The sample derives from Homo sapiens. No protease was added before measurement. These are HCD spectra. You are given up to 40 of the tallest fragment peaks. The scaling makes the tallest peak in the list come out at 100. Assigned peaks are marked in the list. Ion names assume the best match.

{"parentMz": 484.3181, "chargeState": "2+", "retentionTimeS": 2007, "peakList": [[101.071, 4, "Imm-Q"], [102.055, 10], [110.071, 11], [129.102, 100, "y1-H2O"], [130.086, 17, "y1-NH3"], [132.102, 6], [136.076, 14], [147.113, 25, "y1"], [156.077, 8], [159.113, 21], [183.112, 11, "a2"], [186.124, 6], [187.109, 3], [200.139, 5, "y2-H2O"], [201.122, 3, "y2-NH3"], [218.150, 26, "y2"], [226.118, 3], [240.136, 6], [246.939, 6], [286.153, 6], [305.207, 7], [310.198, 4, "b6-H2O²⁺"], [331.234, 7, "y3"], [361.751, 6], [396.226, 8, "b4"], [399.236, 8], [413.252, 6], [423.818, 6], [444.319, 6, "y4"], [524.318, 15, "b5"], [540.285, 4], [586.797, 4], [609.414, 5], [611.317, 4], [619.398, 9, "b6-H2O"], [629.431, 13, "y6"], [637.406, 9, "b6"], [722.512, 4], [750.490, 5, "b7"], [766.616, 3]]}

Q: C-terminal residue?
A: Lysine, K.

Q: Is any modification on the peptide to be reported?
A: Yes, it carries cyclisation to pyroglutamate on the N-terminus.

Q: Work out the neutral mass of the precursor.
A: The neutral mass is 966.622 Da, from (m/z − 1.00728) × 2.

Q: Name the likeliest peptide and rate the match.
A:
  (-17.03)-QVKGKILAK (confidence 99%)

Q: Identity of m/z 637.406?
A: Assignment for m/z 637.406: b6, i.e. the first 6 residues (QVKGKI), charge 1+.